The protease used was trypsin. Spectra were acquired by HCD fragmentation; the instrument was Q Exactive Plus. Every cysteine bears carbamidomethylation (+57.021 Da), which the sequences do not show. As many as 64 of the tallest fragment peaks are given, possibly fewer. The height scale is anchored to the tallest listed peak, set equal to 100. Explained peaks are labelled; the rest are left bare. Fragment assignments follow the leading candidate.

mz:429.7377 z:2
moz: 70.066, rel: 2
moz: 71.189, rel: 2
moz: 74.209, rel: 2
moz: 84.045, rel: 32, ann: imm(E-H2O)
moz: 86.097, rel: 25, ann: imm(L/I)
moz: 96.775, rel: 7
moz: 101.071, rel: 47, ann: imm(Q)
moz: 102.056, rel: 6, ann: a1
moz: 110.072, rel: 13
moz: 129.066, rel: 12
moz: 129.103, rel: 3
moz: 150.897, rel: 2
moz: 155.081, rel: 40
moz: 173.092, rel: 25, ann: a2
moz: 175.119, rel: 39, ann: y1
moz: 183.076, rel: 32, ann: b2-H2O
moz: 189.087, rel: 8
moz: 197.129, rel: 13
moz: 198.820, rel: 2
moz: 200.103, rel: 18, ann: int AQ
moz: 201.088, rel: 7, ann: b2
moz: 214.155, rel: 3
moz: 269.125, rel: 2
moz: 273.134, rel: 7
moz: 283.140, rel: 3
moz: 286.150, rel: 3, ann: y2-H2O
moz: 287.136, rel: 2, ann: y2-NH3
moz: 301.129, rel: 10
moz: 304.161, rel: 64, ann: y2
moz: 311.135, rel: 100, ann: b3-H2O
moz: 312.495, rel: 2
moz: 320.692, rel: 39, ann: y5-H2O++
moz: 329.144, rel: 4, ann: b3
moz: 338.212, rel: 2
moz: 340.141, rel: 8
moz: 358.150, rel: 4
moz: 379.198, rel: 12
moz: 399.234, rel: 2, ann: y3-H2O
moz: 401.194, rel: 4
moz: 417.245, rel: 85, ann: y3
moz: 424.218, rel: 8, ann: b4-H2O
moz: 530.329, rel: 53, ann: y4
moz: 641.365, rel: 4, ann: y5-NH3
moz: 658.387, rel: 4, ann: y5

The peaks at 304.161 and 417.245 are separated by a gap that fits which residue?
Observed 113.084, residue mass 113.084, matched to leucine or isoleucine (L/I).

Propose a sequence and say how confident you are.
EAQLLER
Confidence in the match: secure, 99%

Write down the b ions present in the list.
b2 and b3.